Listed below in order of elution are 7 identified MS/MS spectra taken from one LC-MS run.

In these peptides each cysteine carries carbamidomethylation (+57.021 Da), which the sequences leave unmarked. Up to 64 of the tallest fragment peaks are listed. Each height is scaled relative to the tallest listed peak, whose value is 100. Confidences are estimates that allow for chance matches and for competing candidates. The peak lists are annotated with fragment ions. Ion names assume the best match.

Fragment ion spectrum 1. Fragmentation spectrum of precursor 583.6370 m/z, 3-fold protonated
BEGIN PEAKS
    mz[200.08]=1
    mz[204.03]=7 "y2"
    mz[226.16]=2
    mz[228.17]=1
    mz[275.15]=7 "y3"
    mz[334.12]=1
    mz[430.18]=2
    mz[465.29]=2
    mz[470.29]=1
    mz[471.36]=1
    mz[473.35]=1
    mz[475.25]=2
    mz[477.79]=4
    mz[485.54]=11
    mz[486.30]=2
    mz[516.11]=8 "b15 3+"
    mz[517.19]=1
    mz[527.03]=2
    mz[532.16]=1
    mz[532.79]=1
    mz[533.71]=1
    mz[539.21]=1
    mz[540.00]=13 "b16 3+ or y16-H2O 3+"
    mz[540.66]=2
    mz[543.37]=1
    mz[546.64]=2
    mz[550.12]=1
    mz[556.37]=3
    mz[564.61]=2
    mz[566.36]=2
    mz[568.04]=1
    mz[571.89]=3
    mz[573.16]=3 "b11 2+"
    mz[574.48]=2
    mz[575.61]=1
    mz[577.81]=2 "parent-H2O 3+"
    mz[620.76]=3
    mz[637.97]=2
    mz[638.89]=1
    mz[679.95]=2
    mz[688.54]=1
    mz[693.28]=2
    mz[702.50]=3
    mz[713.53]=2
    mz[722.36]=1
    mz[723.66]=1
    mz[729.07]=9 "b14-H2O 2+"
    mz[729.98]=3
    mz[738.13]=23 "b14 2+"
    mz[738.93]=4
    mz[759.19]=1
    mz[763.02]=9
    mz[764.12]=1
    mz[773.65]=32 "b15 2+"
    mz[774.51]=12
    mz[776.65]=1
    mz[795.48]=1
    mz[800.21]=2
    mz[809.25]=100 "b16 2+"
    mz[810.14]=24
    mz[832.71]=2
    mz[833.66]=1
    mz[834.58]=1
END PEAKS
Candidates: {"LHNSITGHVSVETVAAN": "99%"}
Calculated monoisotopic mass: 1747.8853 Da
Matched intensity: 59%
Backbone bonds with an ion: 4 of 16
Order taken from the database: L1-V11, E12-V14

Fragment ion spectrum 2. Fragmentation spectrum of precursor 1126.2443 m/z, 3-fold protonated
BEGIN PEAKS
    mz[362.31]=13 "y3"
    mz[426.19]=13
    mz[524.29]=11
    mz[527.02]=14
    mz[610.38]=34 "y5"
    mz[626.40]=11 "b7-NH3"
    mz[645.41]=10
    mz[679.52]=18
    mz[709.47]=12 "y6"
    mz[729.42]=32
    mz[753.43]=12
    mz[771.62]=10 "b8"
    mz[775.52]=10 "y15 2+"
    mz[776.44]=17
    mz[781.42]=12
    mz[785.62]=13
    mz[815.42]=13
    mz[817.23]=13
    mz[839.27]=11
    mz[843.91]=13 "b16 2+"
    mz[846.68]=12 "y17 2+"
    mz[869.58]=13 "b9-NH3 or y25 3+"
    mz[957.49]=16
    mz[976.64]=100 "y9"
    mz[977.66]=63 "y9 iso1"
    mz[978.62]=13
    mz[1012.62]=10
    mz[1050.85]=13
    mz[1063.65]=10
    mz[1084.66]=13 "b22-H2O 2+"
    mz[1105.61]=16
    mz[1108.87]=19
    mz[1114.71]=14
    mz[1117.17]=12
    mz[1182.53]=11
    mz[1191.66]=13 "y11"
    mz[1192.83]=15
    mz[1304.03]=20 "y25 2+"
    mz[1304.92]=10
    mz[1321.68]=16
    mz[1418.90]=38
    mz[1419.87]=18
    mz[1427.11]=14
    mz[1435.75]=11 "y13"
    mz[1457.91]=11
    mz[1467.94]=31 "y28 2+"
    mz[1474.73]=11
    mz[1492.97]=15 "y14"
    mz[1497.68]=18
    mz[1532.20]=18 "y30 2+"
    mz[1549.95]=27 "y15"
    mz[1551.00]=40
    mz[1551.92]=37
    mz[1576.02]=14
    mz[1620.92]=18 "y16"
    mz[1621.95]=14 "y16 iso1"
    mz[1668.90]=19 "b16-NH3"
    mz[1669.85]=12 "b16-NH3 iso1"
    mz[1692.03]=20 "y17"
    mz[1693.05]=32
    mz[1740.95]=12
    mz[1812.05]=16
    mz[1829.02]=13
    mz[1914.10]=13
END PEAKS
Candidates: {"QVSAGVTKDEMNNVLVAAGGDESKPVAVTFNTK": "90%"}
Calculated monoisotopic mass: 3375.6980 Da
Matched intensity: 45%
Backbone bonds with an ion: 13 of 32
Order taken from the database: Q1-S3, A4-G5, V6-K8, D9-V16, D21-E22, S23-K24, P25-A27, T29-F30, N31-K33

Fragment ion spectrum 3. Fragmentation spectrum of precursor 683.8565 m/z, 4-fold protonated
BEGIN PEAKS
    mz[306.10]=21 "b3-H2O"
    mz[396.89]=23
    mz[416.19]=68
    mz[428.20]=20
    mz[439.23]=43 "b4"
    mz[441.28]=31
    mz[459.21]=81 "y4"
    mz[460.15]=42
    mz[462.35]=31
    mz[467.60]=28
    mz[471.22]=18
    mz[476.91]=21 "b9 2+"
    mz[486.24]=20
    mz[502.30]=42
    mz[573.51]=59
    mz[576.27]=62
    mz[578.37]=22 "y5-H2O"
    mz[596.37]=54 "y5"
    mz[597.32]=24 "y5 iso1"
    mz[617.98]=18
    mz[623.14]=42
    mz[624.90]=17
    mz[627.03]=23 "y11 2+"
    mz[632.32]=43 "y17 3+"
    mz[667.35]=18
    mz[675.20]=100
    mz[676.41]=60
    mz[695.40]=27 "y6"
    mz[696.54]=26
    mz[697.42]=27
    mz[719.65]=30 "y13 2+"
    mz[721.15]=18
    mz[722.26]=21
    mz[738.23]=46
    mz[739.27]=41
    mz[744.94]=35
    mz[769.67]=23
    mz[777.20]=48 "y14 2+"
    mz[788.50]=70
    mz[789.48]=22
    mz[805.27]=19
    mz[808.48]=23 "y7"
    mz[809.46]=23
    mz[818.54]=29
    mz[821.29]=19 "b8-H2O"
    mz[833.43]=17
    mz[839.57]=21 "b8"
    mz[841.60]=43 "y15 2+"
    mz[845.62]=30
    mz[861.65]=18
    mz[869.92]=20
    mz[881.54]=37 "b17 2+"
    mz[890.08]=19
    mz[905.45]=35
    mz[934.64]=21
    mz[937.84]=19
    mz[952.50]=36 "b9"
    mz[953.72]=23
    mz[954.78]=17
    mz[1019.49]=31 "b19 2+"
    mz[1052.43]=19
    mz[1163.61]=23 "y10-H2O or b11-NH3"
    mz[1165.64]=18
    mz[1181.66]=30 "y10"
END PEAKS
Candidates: {"ADHDTIADLVEDGKAPIYIVHPSQK": "99%"}
Calculated monoisotopic mass: 2731.3817 Da
Matched intensity: 34%
Backbone bonds with an ion: 13 of 24
Order taken from the database: A1-D4, T5-D8, G13-K14, P16-I17, P22-K25

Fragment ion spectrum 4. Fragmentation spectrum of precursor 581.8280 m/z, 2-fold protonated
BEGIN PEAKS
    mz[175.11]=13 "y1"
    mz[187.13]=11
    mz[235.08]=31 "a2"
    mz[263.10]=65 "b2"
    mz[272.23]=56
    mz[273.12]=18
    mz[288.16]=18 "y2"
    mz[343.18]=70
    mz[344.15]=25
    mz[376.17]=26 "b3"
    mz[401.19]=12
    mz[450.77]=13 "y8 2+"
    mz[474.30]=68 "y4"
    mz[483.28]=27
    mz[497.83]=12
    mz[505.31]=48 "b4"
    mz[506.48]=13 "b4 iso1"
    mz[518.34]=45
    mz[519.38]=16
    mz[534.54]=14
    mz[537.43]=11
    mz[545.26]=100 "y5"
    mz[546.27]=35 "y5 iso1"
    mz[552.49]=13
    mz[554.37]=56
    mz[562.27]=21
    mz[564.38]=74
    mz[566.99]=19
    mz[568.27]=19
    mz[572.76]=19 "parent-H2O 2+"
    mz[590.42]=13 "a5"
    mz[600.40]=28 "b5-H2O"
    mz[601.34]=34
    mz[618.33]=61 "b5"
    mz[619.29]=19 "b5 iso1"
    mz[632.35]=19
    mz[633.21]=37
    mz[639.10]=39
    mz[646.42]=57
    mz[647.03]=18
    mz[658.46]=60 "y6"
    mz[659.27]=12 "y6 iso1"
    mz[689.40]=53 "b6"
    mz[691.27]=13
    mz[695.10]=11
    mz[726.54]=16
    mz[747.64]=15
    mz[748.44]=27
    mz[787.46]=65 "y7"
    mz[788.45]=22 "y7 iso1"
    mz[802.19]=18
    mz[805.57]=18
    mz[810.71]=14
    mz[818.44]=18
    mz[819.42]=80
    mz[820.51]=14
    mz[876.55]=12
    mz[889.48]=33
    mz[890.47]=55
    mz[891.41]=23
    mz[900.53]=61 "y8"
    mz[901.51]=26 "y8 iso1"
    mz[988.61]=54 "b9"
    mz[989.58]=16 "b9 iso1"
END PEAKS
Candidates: {"VYLEIADAIR": "99%"}
Calculated monoisotopic mass: 1161.6394 Da
Matched intensity: 46%
Backbone bonds with an ion: 7 of 9
Order taken from the database: V1-Y2, D7-A8

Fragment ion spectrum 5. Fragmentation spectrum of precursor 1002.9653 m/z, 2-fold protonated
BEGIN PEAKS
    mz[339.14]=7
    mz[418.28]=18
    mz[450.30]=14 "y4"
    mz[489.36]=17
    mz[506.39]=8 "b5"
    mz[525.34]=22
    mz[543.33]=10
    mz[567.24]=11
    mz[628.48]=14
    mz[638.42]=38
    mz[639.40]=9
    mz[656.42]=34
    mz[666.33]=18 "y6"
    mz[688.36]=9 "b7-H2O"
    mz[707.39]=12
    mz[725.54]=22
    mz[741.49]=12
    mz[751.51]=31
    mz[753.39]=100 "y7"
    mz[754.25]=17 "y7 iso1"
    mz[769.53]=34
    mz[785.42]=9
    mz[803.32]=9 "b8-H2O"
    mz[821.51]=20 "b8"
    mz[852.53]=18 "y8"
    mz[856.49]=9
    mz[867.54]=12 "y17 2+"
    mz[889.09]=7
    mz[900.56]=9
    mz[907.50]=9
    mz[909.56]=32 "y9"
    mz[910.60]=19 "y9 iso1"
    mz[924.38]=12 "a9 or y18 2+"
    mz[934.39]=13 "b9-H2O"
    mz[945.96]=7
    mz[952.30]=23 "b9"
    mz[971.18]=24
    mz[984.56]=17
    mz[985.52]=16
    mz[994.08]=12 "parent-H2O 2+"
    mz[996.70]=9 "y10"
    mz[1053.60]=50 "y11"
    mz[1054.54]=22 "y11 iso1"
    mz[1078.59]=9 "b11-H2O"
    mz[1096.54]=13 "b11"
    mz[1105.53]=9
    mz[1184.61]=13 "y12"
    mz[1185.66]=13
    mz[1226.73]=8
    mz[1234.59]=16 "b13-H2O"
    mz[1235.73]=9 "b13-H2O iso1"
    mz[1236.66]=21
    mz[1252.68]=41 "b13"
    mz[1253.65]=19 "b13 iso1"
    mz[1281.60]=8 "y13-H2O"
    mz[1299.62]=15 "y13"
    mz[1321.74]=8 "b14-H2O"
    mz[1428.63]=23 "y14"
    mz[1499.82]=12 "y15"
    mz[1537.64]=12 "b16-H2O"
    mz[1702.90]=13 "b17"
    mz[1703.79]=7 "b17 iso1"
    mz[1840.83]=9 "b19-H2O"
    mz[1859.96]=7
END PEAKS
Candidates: {"SAIFSAEDMGSGVSSEFGVK": "99%"}
Calculated monoisotopic mass: 2003.9146 Da
Matched intensity: 58%
Backbone bonds with an ion: 13 of 19
Order taken from the database: S1-I3, F4-S5, S15-E16, G18-K20

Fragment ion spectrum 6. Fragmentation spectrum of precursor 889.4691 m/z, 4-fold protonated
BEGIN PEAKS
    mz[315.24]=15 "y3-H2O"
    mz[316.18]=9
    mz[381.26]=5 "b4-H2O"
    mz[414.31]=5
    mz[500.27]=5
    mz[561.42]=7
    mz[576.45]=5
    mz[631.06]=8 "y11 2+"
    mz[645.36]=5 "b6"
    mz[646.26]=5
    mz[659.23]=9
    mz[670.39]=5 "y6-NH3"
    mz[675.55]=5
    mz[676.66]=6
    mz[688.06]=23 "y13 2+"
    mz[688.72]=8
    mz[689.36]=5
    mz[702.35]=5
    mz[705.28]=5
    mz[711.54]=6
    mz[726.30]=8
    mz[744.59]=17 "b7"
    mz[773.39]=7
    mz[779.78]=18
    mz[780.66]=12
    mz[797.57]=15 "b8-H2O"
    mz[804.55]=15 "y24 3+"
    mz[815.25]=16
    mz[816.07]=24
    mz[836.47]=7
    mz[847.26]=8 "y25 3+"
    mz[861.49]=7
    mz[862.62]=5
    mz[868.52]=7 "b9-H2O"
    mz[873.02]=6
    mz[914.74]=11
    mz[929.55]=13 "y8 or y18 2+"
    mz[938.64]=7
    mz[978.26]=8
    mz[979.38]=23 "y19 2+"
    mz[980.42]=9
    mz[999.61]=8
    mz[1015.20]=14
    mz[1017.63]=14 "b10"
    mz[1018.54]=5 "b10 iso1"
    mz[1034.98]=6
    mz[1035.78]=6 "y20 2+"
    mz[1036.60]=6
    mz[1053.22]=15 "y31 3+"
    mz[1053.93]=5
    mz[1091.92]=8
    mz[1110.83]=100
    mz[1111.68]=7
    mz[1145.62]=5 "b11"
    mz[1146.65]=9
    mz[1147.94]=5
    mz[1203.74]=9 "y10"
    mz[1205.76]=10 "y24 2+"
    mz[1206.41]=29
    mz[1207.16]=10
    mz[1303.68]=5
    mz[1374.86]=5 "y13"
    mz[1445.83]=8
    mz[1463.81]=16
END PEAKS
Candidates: {"LITADMVAAMKPGSVIVDLAALGGGNCELTRPGEK": "90%"}
Calculated monoisotopic mass: 3553.8306 Da
Matched intensity: 33%
Backbone bonds with an ion: 10 of 34
Order taken from the database: L1-A4, D5-M6, A8-M10, P12-V15, V17-L22, N26-K35

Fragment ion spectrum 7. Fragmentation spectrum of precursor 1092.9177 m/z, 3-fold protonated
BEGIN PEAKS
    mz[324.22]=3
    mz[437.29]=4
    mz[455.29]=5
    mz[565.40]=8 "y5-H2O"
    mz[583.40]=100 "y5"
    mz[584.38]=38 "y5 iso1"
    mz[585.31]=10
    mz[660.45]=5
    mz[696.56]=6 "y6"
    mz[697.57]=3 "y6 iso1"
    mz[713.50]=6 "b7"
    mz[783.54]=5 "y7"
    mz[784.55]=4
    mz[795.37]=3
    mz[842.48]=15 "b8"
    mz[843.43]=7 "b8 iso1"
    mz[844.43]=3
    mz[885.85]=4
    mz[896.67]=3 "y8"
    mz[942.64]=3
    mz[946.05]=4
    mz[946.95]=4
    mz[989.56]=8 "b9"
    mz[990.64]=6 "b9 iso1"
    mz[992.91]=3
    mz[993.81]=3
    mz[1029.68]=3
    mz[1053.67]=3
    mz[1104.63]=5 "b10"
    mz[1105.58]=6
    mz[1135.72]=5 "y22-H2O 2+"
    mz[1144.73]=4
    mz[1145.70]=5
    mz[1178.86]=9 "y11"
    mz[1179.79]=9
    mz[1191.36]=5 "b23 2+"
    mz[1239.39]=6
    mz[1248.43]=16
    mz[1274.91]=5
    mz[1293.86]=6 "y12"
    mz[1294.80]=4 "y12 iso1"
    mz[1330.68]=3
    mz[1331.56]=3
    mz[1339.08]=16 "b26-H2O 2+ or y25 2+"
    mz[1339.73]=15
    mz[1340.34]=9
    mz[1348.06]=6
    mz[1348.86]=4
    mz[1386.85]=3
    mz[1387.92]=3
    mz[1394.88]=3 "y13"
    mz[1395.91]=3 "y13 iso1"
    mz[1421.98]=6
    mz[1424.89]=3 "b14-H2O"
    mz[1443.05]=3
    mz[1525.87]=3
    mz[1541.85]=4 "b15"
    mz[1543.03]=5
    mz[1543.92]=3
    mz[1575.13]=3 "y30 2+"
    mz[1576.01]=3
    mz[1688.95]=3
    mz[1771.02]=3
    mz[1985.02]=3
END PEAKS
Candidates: {"QALTDALEFDGPALVEVLTDPNALSLPPEIK": "99%"}
Calculated monoisotopic mass: 3275.7177 Da
Matched intensity: 58%
Backbone bonds with an ion: 13 of 30
Order taken from the database: A2-L7, G11-V15, E16-L18, P21-A23, P27-K31

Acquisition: Derived from Cutibacterium granulosum DSM 20700. Digested with trypsin. Spectra were recorded on Orbitrap Fusion Lumos using CID fragmentation. Fragment m/z values are accurate only to about 0.5.